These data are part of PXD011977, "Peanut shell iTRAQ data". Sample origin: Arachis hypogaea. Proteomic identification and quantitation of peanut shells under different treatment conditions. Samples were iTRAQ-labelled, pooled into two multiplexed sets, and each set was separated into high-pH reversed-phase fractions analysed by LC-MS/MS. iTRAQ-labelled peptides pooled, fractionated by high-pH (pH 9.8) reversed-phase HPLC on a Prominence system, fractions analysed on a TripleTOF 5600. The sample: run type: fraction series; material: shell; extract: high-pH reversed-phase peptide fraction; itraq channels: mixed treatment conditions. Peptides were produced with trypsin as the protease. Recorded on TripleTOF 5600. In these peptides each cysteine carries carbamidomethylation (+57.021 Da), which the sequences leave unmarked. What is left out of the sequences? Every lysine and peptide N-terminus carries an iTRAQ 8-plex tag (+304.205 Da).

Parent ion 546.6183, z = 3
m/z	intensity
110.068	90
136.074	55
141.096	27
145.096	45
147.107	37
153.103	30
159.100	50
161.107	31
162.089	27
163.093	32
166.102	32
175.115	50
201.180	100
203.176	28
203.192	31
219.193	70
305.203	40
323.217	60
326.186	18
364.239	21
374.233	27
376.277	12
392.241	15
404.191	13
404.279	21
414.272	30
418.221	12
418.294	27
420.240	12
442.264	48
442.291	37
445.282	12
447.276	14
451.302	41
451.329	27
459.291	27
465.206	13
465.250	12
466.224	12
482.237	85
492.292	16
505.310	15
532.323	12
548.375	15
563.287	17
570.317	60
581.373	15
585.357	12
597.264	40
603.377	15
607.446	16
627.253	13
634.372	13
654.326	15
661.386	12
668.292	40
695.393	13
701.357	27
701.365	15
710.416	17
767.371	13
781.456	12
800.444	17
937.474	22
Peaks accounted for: 482.237: y4+, 136.074: Imm-Y, 442.264: b1+, 597.264: y5+, 668.292: y6+, 414.272: a1+, 937.474: y9+, 800.444: b4+, 701.365: b3+, 465.206: y4-NH3+, 767.371: y7+
Matches: {"HQMVAVAN[Deamidated]SGYR": "secure, 99%"}
Mods: deamidation on N8; Elemental formula: C63[13C]7H112N21[15N]O21S; Monoisotopic mass: 1636.8298 Da; Precursor mass error: +2.0 ppm; Cleavages seen: 7 of 11; Order not fixed by the main ion series: Q2-M3, S9-R12